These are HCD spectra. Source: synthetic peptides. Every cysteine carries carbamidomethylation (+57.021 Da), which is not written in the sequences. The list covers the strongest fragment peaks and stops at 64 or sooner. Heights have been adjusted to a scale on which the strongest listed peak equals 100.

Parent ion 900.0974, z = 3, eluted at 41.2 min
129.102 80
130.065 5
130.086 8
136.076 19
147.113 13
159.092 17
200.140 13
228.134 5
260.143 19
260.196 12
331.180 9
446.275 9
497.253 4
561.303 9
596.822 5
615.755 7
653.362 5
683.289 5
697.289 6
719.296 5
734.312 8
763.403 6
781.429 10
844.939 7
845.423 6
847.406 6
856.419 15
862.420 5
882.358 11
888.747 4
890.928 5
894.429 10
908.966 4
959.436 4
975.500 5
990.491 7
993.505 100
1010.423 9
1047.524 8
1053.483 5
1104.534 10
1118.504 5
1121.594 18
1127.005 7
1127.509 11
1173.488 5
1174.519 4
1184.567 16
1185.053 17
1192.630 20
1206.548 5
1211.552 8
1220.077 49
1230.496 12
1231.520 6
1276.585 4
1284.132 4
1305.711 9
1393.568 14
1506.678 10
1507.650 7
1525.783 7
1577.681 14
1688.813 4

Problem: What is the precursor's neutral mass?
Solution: A neutral mass of 2697.270 Da follows from (m/z − 1.00728) × 3.

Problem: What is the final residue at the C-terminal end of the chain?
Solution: Lysine, i.e. K.

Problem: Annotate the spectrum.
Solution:
ion	m/z
y1-H2O	129.102
y1-NH3	130.086
immonium Y	136.076
y1	147.113
immonium W	159.092
internal KA	200.140
b2	260.143
y2	260.196
b3	331.180
y3	446.275
y8++	497.253
y9++	561.303
y10++	596.822
b10++	615.755
y11++	653.362
b11++	697.289
b6	719.296
internal PDTSFW	734.312
y13++	763.403
y6	781.429
y14++	844.939
y21+++	856.419
b7	882.358
precursor-NH3+++	894.429
y15++	908.966
b16++	959.436
y8-H2O	975.500
y16++	990.491
y8	993.505
b8	1010.423
y17++	1047.524
b18++	1053.483
y18++	1104.534
b19-NH3++	1118.504
y9	1121.594
b19++	1127.005
b19++ 13C	1127.509
b9	1173.488
y19++	1184.567
y10	1192.630
b20-NH3++	1211.552
y20++	1220.077
b10	1230.496
b21++	1276.585
y21++	1284.132
y11	1305.711
b11	1393.568
b12	1506.678
y13	1525.783
b13	1577.681

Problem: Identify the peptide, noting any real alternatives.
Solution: MKACNNYQYGYLAKPDTSFWIK (confident)